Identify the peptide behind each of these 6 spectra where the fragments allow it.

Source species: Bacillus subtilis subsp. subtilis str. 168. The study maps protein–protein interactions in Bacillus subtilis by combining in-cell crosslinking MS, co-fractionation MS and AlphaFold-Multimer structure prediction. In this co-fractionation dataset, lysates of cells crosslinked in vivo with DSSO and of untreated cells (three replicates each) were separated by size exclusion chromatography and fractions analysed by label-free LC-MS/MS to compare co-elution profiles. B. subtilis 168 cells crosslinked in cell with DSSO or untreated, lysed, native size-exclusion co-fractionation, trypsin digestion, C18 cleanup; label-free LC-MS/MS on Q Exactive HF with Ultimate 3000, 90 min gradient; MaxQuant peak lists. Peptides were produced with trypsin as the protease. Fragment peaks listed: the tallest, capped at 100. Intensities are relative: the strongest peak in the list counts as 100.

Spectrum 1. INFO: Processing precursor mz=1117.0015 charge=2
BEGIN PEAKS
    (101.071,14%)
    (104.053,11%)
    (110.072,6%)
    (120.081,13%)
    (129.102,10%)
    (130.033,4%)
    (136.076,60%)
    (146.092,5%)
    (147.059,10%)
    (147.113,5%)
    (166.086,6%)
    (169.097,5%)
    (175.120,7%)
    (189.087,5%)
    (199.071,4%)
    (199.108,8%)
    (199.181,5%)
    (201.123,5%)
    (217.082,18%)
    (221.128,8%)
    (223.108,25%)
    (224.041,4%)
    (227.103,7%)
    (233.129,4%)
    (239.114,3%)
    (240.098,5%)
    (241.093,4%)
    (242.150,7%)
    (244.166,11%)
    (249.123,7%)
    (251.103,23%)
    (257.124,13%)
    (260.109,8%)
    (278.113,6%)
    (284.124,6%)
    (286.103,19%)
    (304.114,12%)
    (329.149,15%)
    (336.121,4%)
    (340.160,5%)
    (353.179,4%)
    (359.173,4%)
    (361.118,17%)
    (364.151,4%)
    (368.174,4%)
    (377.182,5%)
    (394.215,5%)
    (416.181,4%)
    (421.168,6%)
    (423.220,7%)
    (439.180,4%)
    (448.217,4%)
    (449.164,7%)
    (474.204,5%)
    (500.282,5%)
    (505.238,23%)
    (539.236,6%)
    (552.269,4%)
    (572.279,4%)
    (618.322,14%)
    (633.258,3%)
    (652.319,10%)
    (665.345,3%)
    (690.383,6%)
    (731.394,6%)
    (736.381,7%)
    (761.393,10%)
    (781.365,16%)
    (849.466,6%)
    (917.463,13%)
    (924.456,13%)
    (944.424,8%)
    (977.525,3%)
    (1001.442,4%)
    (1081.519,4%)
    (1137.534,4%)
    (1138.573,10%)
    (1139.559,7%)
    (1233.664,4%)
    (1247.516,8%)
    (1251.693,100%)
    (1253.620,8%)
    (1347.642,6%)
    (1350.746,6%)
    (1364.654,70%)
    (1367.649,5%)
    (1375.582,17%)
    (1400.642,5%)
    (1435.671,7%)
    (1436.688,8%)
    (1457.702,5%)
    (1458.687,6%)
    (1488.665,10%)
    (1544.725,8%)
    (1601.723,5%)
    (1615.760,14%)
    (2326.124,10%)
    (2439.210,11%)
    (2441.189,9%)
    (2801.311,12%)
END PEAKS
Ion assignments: y(1) at 166.086, y(2) at 329.149, y(3) at 416.181, b(3) at 368.174, b(5) at 539.236, b(6) at 652.319, b(7) at 781.365, b(8) at 944.424, b(9) at 1001.442, b(11) at 1247.516, b(12) at 1375.582, b(13) at 1488.665, b(14) at 1601.723, int SES-H2O at 286.103, int SES at 304.114, int YGD at 336.121, imm Q at 101.071, imm M at 104.053, imm H at 110.072, imm F at 120.081, imm Y at 136.076
Likeliest peptide: MVHNGIEYGDMQLISESYF, almost certain, 99%
Precursor error: +0.8 ppm | Explained intensity: 25% | Termini: one end was not made by the enzyme

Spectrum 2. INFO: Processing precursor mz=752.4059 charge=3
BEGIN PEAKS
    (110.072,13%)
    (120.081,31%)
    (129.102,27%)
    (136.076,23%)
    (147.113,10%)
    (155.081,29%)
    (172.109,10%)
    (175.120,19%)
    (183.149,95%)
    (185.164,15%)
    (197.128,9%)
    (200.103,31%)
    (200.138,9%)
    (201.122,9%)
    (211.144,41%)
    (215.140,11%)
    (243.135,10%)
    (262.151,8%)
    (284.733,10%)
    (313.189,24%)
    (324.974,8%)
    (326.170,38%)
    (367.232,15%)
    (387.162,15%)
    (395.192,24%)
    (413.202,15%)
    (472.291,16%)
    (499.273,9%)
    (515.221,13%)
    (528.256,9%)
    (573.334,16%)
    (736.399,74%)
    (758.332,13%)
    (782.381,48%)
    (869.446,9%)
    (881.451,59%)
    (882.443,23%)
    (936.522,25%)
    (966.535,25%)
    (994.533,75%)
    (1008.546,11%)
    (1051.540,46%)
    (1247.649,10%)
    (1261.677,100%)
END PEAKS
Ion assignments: no assignments
Likeliest peptide: unknown

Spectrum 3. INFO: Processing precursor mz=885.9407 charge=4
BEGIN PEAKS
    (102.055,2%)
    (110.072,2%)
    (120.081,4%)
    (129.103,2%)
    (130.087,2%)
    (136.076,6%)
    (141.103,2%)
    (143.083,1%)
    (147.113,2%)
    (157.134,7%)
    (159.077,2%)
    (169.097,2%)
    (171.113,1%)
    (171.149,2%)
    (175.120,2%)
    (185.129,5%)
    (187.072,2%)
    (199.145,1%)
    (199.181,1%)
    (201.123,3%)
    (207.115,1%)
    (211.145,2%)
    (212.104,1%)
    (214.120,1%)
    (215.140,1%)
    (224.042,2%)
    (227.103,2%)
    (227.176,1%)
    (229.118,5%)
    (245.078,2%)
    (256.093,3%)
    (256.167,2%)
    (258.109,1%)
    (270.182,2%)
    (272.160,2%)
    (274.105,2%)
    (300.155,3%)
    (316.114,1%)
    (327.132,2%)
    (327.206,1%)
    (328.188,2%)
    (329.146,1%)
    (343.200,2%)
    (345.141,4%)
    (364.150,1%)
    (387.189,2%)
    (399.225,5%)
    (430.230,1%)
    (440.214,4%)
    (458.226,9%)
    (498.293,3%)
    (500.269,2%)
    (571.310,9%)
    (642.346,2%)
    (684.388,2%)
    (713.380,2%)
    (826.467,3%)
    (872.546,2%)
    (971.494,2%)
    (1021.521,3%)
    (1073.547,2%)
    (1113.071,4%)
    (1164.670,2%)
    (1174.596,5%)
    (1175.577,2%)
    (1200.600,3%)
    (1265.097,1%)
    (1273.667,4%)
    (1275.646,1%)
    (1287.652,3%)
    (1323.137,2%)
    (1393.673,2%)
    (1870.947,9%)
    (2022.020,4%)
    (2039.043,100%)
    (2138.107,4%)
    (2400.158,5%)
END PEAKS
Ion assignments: y(1) at 175.120, y(11) at 1287.652, y(18) at 1870.947, y(19)^2 at 971.494, y(21)^3 at 713.380, y(22)^2 at 1113.071, b(2) at 185.129, b(3) at 300.155, b(4) at 387.189, b(5) at 458.226, b(6) at 571.310, b(7) at 684.388, b(9) at 826.467, b(22) at 2039.043, b(23) at 2138.107, y(20)-NH3 at 2022.020, b(5)-H2O at 440.214, a(2) at 157.134, a(3) at 272.160, a(5) at 430.230, int PA-CO at 141.103, int AA at 143.083, int SA at 159.077, int PA at 169.097, int AV at 171.113, int AD at 187.072, int II-CO at 199.181, int VT at 201.123, int AAA at 214.120, int II at 227.176, int LD at 229.118, int DE at 245.078, int DSA-H2O at 256.093, int IAA at 256.167, int AAD at 258.109, int DSA at 274.105, int ADE at 316.114, int IAAA at 327.206, int AAAD at 329.146, int LAVD at 399.225, imm E at 102.055, imm H at 110.072, imm F at 120.081
Likeliest peptide: ALDSAIIAAADEC[+71.0371]SVPAGGALAVDRHEFAASVTNR selected as M+1, less likely, 30%; alternatively something unlisted, more likely than not, 70%

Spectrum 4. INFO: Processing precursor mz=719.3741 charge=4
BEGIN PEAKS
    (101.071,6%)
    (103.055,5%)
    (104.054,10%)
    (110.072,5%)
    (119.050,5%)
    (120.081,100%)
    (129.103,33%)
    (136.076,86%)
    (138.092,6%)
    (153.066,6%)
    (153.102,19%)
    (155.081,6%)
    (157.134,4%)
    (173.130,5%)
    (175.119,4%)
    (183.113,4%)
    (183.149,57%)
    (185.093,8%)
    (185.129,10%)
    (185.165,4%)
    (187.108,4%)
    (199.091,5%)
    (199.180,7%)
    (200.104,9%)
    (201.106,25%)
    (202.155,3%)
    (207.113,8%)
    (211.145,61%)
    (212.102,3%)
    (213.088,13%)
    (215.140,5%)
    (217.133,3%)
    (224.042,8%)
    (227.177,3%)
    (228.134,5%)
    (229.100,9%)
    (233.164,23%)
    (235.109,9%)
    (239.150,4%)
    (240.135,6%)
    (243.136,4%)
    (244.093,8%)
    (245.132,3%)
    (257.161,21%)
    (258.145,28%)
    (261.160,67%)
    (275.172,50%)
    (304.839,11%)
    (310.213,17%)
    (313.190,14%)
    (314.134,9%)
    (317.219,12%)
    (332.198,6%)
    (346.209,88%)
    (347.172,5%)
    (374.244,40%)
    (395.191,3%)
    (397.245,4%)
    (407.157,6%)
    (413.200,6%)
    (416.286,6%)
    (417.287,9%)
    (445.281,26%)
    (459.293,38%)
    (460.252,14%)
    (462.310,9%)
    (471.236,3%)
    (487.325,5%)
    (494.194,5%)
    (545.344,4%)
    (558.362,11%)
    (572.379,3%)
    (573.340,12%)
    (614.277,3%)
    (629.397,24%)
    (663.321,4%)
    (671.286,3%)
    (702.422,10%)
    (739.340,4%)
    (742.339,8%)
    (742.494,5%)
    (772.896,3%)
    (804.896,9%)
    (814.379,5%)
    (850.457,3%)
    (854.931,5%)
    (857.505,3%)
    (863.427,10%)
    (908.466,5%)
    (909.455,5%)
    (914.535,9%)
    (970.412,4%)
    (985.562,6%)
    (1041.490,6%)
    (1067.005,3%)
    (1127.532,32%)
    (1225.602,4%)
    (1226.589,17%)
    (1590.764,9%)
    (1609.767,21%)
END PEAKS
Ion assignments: y(3) at 317.219, y(4) at 416.286, y(5) at 487.325, y(6) at 558.362, y(7) at 629.397, y(8) at 742.494, y(9) at 857.505, y(10) at 914.535, y(11) at 985.562, b(2) at 227.177, b(7)^2 at 413.200, b(14)^2 at 814.379, b(19)^2 at 1067.005, y(1)-H2O at 129.103, b(6)-NH3^2 at 347.172, b(14)-H2O at 1609.767, b(15)-H2O^2 at 854.931, a(2) at 199.180, imm Q at 101.071, imm M at 104.054, imm H at 110.072, imm Y at 136.076
Likeliest peptide: ILQM(ox)HAN(deam)SREEISTVYAGDIAAAVGLK, about even, 40%; alternatively ILQM(ox)HANSREEISTVYAGDIAAAVGLK selected as M+1, less likely, 35%; alternatively ILQ(deam)M(ox)HANSREEISTVYAGDIAAAVGLK, less likely, 10%; alternatively something unlisted, less likely, 15%

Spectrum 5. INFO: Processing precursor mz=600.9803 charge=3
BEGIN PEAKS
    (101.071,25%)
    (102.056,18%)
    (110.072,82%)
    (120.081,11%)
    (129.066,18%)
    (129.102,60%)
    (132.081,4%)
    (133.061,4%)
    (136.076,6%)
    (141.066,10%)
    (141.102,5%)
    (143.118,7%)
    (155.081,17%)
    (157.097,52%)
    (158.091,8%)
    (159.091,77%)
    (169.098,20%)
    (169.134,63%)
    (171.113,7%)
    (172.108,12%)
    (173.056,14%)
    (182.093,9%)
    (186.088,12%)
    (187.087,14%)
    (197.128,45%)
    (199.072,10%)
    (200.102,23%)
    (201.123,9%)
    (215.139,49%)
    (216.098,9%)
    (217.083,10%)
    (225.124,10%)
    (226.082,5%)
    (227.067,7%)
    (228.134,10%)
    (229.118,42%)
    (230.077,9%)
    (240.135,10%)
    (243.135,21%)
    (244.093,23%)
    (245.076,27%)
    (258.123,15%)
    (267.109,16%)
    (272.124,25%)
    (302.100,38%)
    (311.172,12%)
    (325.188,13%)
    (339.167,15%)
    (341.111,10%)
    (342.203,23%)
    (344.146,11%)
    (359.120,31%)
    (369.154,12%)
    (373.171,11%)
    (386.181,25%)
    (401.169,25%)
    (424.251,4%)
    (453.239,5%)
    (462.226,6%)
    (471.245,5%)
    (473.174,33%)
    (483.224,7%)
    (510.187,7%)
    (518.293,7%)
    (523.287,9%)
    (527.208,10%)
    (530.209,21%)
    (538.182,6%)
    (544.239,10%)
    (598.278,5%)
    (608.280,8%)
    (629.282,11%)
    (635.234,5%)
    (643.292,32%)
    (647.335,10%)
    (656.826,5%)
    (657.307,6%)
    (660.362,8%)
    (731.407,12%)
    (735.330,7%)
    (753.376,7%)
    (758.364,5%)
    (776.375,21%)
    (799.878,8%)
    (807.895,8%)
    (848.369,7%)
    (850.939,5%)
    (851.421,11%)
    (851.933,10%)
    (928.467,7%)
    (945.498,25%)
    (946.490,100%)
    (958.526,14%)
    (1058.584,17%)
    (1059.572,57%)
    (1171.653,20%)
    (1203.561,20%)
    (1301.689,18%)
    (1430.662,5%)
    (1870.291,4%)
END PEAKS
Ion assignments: y(4) at 518.293, y(5) at 647.335, y(6) at 776.375, y(8) at 946.490, y(9) at 1059.572, y(11) at 1301.689, y(15)^2 at 851.421, b(2) at 157.097, b(3) at 272.124, b(4) at 401.169, b(6) at 629.282, y(6)-H2O at 758.364, y(8)-H2O at 928.467, a(2) at 129.102, a(4) at 373.171, int GDE at 302.100, int VEI at 342.203, int DEV at 344.146, int EVEI at 471.245, imm E at 102.056
Likeliest peptide: VGDEVEIIGLQ(deam)EENKK, almost certain, 98%
Precursor error: +2.1 ppm | Explained intensity: 29%

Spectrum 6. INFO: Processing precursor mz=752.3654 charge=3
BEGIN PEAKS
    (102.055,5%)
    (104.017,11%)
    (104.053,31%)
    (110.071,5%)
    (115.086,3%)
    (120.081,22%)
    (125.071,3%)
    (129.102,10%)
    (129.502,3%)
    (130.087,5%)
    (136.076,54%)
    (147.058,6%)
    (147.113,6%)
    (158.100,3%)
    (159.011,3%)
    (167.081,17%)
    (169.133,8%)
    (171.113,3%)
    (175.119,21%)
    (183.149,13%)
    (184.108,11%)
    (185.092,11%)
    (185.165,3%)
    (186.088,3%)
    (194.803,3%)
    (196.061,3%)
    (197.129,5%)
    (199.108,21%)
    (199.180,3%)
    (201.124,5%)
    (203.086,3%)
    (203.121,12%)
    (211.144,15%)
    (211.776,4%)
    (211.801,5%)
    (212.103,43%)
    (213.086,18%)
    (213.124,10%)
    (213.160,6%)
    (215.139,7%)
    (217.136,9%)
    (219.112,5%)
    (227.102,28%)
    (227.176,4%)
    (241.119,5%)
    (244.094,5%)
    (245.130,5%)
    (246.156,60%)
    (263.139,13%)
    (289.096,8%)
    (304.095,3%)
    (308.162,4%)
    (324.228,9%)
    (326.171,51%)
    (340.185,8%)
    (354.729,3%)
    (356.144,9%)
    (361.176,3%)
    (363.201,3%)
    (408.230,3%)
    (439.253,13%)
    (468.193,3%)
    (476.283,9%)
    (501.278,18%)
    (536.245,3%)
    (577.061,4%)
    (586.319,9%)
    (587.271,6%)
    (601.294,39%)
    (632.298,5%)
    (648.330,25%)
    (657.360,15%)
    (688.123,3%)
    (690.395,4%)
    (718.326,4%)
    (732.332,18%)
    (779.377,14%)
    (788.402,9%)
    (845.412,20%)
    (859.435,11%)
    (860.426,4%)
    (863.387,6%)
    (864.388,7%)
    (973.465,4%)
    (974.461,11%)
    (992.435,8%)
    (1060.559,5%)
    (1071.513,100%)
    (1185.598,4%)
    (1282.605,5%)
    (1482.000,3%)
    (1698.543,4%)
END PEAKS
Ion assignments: y(1) at 175.119, y(2) at 246.156, y(3) at 361.176, y(5) at 601.294, y(6) at 732.332, y(7) at 845.412, y(8) at 974.461, y(9) at 1071.513, y(11) at 1282.605, b(2) at 213.086, b(3) at 326.171, b(4) at 439.253, b(5) at 586.319, b(6) at 657.360, b(7) at 788.402, b(8) at 859.435, b(9) at 973.465, b(3)-H2O at 308.162, a(2) at 185.092, int PI-CO at 183.149, int NP-CO at 184.108, int AN at 186.088, int PE-CO at 199.108, int II-CO at 199.180, int AM at 203.086, int PI at 211.144, int NP at 212.103, int PE(me)-CO at 213.124, int IM-CO at 217.136, int FA at 219.112, int PE at 227.102, int II at 227.176, int PE(me) at 241.119, int IM at 245.130, int PII at 324.228, int PEI at 340.185, int PE(me)D at 356.144, imm E at 102.055, imm M at 104.053, imm F at 120.081
Likeliest peptide: DPIIFAMANPNPEIMPE(me)DAR, more likely than not, 80%; alternatively DPIIFAMANPNPEIMPED(me)AR, less likely, 10%
The peaks do not settle the modification site.